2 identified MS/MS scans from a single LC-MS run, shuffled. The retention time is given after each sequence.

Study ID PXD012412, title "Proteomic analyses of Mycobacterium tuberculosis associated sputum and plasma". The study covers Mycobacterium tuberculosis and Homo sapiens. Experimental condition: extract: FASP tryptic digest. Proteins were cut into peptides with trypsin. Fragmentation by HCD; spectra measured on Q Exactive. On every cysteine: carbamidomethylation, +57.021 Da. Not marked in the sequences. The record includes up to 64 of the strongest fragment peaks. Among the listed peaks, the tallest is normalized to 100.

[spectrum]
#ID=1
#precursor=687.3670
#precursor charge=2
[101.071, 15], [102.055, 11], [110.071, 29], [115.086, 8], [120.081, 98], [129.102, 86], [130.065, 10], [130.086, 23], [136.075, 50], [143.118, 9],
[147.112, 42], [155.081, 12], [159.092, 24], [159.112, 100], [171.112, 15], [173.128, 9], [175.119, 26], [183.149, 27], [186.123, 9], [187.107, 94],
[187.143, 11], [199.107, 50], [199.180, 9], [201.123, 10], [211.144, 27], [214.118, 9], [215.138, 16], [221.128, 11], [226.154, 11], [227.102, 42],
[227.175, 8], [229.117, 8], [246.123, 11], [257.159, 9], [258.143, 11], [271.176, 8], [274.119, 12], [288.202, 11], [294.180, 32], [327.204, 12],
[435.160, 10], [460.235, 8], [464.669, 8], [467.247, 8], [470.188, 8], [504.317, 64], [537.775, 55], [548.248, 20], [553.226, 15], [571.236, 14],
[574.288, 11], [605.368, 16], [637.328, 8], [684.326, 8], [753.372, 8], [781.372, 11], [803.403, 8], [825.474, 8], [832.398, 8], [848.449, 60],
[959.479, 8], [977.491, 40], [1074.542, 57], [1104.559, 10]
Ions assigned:
y1 +K: 147.112
y2 +F: 294.180
y4 +PL: 504.317
y5 +T: 605.368
y8 +GGE: 848.449
y9 +E: 977.491
y10 +P: 1074.542
y10^2: 537.775
b2 +SV: 187.107
y1-H2O: 129.102
y1-NH3: 130.086
y9-H2O: 959.479
a2: 159.112
internal TP-CO: 171.112
internal LP-CO: 183.149
internal TP: 199.107
internal LP: 211.144
internal PE: 227.102
internal PEGGE: 470.188
internal PEGGET: 571.236
E immonium: 102.055
F immonium: 120.081
Rank 1: SVLPEGGETPLFK
Estimated confidence: 99%
tR = 71.9 min

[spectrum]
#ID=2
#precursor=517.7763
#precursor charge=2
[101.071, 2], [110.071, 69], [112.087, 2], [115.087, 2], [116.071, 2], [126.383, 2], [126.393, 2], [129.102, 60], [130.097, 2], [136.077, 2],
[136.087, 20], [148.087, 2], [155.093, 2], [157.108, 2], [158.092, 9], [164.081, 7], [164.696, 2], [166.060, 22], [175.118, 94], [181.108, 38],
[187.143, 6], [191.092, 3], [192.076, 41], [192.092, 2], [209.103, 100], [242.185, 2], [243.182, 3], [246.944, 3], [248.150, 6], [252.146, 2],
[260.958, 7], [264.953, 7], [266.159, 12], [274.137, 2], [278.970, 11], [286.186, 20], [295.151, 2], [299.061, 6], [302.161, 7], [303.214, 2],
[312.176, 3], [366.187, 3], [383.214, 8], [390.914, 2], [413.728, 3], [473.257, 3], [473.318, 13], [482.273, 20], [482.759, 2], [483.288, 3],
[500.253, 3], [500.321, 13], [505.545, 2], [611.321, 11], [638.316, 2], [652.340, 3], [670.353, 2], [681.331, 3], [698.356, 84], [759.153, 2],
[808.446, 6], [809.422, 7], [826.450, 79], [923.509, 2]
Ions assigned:
y1 +R: 175.118
y2 +H: 312.176
y3 +A: 383.214
y5 +EV: 611.321
y6 +S: 698.356
y7 +K: 826.450
y7^2: 413.728
b2 +AH: 209.103
b6: 652.340
y1-H2O: 157.108
y1-NH3: 158.092
y2-NH3: 295.151
y3-NH3: 366.187
y6-NH3: 681.331
y7-H2O: 808.446
y7-NH3: 809.422
y8-H2O^2: 473.257
b2-H2O: 191.092
a2: 181.108
internal HK: 266.159
H immonium: 110.071
R-NH3 immonium: 112.087
Rank 1: AHKSEVAHR
Estimated confidence: 99%
tR = 18.0 min